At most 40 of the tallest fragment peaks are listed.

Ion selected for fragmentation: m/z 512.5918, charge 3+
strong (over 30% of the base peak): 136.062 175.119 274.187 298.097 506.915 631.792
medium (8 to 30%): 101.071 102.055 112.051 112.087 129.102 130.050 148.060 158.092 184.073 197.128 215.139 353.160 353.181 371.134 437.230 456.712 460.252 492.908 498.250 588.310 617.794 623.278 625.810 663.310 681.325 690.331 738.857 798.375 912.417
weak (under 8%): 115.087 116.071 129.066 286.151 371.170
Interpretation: REFTEREQGEVR (prob. 0.99)
Mods: none; Chemical formula: C63H102N22O23; Calculated monoisotopic mass: 1534.7488 Da; Precursor error: +3.1 ppm; Cleavages seen: 7 of 11; From protein: Ubiquitin carboxyl-terminal hydrolase isozyme L1 (Uchl1, Q9R0P9); Observed mass: 1534.754 Da; Residues whose order the peaks leave open: F3-E5, R6-E7, G9-E10
Labelled peaks:
  175.12 y1
  274.19 y2
  460.25 y4
  588.31 y5
  437.23 y7²⁺
  625.81 y10²⁺
  690.33 y11²⁺
  286.15 b2
  663.31 b5
  631.79 b10²⁺
  681.33 b11²⁺
  158.09 y1-NH3
  623.28 b10-NH3²⁺
  506.92 parent-NH3³⁺
  101.07 immonium Q
  102.06 immonium E
  112.09 immonium R-NH3

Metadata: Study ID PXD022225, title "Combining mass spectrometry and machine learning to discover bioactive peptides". This sample is of Mus musculus origin. Conditions of this sample: material: brain; strain: C57BL/KS; genotype: Lepr db/+; health: lean control; time: age 15 weeks. Undigested sample; no protease applied. Ions fragmented via HCD.